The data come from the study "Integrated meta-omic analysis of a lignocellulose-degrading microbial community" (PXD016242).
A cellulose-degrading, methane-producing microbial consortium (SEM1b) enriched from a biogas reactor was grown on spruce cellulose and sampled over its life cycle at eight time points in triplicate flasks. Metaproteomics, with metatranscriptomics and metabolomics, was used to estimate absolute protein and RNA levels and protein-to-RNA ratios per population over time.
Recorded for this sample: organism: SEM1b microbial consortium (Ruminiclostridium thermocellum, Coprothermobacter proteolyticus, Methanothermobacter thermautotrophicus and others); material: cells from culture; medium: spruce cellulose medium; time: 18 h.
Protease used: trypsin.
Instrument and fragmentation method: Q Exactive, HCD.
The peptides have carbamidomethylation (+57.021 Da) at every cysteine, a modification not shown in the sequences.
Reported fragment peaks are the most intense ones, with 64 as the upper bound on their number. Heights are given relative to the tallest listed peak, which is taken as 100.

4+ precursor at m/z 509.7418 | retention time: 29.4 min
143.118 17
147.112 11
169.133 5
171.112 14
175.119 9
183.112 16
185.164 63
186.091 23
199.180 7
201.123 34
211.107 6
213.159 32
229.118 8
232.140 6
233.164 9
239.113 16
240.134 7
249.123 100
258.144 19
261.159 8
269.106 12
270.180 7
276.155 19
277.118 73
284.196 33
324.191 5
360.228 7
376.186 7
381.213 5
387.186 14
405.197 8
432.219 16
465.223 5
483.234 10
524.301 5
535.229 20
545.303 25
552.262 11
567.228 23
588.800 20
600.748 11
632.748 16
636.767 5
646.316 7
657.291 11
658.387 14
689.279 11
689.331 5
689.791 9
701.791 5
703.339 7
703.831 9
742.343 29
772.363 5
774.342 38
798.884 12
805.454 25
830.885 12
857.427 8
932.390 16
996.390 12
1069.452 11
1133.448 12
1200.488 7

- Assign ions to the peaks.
  147.11 → y1+
276.16 → y2+
405.20 → y3+
552.26 → y4+
996.39 → y7+
1133.45 → y8+
567.23 → y8++
632.75 → y9++
774.34 → y12++
830.89 → y13++
277.12 → b2+
376.19 → b3+
258.14 → y2-H2O+
387.19 → y3-H2O+
772.36 → y6-CH4SO+
932.39 → y7-CH4SO+
1069.45 → y8-CH4SO+
535.23 → y8-CH4SO++
1200.49 → y9-CH4SO+
600.75 → y9-CH4SO++
742.34 → y12-CH4SO++
798.88 → y13-CH4SO++
249.12 → a2+
270.18 → internal-VLG
284.20 → internal-LGL

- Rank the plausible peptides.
    FEVLGLLMHCM(+15.99)HFEEK | very high, 99%
Probably co-isolated: VLFLIAEGR [z=2] - y1+ 175.12, b2+ 213.16, y2+ 232.14, b3+ 360.23, y4+ 432.22, y5+ 545.30, y6+ 658.39, y7+ 805.45